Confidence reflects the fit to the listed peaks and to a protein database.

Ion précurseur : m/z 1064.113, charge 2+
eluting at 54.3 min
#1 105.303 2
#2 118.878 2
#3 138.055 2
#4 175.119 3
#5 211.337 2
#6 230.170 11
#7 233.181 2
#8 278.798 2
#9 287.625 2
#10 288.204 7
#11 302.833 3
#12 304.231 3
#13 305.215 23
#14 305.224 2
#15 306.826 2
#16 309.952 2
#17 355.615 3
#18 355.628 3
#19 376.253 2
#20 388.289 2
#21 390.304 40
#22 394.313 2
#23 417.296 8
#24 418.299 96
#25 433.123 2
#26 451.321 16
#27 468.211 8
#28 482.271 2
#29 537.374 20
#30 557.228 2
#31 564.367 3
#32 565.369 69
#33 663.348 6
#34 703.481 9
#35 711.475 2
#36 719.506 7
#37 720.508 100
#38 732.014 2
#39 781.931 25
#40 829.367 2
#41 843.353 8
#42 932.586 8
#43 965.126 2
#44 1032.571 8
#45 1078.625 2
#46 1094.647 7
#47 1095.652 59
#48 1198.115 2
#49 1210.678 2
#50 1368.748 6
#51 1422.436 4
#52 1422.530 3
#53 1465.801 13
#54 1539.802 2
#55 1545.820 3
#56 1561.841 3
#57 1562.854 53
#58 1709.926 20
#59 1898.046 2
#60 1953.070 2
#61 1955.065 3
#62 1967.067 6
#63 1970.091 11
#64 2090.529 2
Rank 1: (tmtpro)-LFPPSADYPDLRK(tmtpro)
Conf.: 99%
Next best: none found
Elemental formula: C87[13C]14H157N19[15N]4O26 | Explained intensity: 80% | Cleavages seen: 9 of 12 | Source protein: Creatine kinase S-type, mitochondrial (Ckmt2, Q6P8J7) | Location: 47-59 | Species: Mus musculus | Observed mass: 2126.211 Da | Order taken from the database: S5-A6, P9-D10, L11-R12
Matched peaks:
305.215 tag ion
390.304 a1
418.299 b1
451.321 y1
468.211 internal PPSAD
482.271 internal PDLR
537.374 a2
565.369 b2
703.481 y3-NH3
720.508 y3
781.931 y11++
932.586 y5
1032.571 b7
1078.625 y6-NH3
1095.652 y6
1210.678 y7
1368.748 y9
1465.801 y10
1545.820 y11-NH3
1562.854 y11
1709.926 y12

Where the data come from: Taxon: Mus musculus. The protease used was trypsin. Acquisition: HCD on Q Exactive HF.